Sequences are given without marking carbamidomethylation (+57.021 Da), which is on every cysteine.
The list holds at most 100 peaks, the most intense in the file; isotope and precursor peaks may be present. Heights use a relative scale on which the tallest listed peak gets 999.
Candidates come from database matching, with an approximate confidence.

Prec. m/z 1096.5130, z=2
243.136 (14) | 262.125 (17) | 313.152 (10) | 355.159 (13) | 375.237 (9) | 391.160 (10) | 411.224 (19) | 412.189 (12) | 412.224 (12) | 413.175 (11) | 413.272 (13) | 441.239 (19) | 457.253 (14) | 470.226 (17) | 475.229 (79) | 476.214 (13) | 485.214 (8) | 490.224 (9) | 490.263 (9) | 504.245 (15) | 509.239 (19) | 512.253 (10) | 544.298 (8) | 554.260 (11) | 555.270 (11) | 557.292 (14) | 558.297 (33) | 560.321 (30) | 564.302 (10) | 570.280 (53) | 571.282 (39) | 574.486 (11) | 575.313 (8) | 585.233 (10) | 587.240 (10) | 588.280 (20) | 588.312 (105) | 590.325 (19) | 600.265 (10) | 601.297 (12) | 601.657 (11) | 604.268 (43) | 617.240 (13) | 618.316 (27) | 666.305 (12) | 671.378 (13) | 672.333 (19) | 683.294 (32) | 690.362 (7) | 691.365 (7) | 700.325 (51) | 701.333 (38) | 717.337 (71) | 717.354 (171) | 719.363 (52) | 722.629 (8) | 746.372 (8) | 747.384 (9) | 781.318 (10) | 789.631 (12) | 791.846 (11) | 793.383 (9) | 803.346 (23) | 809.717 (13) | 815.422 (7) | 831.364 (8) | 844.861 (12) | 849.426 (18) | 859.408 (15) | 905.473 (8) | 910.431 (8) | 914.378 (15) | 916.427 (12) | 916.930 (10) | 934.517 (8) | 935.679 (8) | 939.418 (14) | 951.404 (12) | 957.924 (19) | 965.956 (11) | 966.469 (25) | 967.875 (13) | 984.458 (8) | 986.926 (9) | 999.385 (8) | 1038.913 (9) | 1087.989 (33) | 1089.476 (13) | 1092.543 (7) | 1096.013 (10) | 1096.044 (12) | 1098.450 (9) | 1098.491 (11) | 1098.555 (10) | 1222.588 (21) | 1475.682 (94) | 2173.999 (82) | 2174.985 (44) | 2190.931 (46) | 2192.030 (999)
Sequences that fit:
1. FNVNLEPECELTQQDLSR, 90%
Monoisotopic mass: 2191.0215 Da; Precursor mass error: -4.6 ppm; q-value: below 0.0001; Protein: Guanine nucleotide-binding protein alpha-2 subunit (GPA2, P10823); Protein positions: 181-198
Peak identities:
y3 375.237
y4 490.263
y5 618.316
y6 746.372
y12 1475.682
y14 2+ 859.408
y15 2+ 916.427
y16 2+ 965.956
b4 475.229
b5 588.312
b6 717.354
y5-NH3 601.297
b6-NH3 700.325
a5 560.321
parent-NH3 2+ 1087.989
parent 2192.030
b6-NH3 13C 701.333
y15 2+ 13C 916.930

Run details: The sample comes from Saccharomyces cerevisiae. Sample details: strain: BY4741; material: isolated vacuoles; genotype: vps35 deletion; time: stationary phase. Digestion protease: trypsin. These spectra were measured on timsTOF Pro.